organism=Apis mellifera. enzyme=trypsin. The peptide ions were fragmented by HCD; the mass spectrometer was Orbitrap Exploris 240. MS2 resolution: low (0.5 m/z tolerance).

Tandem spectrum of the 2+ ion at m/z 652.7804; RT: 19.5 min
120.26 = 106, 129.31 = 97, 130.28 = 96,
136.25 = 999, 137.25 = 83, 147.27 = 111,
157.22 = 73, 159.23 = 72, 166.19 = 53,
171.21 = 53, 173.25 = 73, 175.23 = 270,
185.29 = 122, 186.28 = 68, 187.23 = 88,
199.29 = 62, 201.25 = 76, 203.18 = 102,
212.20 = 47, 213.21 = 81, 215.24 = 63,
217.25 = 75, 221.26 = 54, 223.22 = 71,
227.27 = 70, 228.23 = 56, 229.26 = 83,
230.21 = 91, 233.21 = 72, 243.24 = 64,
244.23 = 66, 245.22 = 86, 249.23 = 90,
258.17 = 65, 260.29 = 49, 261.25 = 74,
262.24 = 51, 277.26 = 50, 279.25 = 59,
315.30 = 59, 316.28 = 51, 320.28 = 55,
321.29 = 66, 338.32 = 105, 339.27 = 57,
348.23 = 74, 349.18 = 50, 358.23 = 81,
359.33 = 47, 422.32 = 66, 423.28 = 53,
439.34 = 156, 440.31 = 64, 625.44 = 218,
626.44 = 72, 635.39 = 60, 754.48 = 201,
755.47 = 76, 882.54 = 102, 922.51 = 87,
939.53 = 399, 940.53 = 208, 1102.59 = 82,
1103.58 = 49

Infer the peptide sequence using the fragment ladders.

The precursor sits at m/z 652.7804 with charge 2+, so the neutral mass is 1303.546 Da.

y ions: C-terminus first, starting mass water plus a proton (19.018):
y1 175.23: +156.21 = R
y2 338.32: +163.09 = Y
y3 439.34: +101.02 = T
y4 625.44: +186.10 = W
y5 754.48: +129.04 = E
y6 882.54: +128.06 = K/Q
y7 939.53: +56.99 = G
y8 1102.59: +163.06 = Y
From the end of the y ladder to the whole peptide (MH+): 201.96 = possibly A + M, or C + V, or D + S, or T + T

The b ladder begins at 1.007 (a proton) and is read from the N-terminus:
b2 203.18: +202.17 = possibly A + M, or C + V, or D + S, or T + T
b4 423.28: +220.10 = possibly G + Y

Reading, N- to C-terminus: <gap 202.17>YG(K/Q)EWTYR (unresolved stretches are given as masses).

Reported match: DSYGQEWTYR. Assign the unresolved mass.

Gap 202.17 -> DS (202.059)
Calculated mass 1303.547 Da; observed 1303.546 Da.

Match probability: 0.99
Peak labels:
136.25,Y immonium
157.22,y1-H2O
159.23,W immonium
175.23,y1
185.29,b2-H2O
203.18,b2
320.28,y2-H2O
321.29,y2-NH3
338.32,y2
348.23,b3-H2O
422.32,y3-NH3
423.28,b4
439.34,y3
440.31,y3 13C
625.44,y4
626.44,y4 13C
754.48,y5
755.47,y5 13C
882.54,y6
922.51,y7-NH3
939.53,y7
940.53,y7 13C
1102.59,y8
1103.58,y8 13C